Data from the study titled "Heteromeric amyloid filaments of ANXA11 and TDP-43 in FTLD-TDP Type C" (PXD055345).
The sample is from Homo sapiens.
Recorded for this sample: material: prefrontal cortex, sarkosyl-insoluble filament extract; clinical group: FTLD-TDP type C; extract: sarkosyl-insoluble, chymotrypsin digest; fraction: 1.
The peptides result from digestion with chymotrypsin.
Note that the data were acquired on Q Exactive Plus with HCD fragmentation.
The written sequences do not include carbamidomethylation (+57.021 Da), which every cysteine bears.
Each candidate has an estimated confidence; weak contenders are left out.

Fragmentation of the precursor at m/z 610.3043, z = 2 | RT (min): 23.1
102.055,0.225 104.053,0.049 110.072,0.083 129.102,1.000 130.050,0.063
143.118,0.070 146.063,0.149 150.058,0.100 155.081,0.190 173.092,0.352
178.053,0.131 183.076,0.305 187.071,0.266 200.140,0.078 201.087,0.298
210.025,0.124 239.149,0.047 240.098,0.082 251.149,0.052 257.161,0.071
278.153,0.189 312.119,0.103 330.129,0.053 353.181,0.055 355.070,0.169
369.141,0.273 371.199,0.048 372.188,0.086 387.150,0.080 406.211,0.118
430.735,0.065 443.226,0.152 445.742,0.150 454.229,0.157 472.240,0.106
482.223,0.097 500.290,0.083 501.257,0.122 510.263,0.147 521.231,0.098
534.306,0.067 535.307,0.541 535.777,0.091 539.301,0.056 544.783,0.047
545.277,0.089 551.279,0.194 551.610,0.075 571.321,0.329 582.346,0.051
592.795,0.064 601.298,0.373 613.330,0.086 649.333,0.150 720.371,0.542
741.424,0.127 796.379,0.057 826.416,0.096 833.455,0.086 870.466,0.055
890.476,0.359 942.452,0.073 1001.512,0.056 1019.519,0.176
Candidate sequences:
1. EAEGIAKDGAKM | 0.99
PTMs: none
Backbone bonds with an ion: 8 of 11
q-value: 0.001
Precursor neutral mass: 1218.594 Da
Cleavage: one end was not made by the enzyme
Order not shown by the fragments: E1-A2, K7-D8, G9-A10
Assignments: 720.371 y7, 601.298 parent-H2O 2+, 890.476 y9, 173.092 a2, 183.076 b2-H2O, 201.087 b2, 369.141 b4-H2O, 187.071 internal EG, 102.055 a1, 278.153 y2, 1019.519 y10, 445.742 y9 2+, 649.333 y6, 510.263 y10 2+, 501.257 y10-H2O 2+, 406.211 y4, 312.119 b3-H2O, 150.058 y1, 482.223 b5-H2O, 535.777 b11 2+, 372.188 internal AKDG, 833.455 y8, 387.150 b4, 200.140 internal AK, 942.452 b10, 257.161 internal GAK, 796.379 b8-H2O, 1001.512 y10-H2O, 330.129 b3, 104.053 imm. M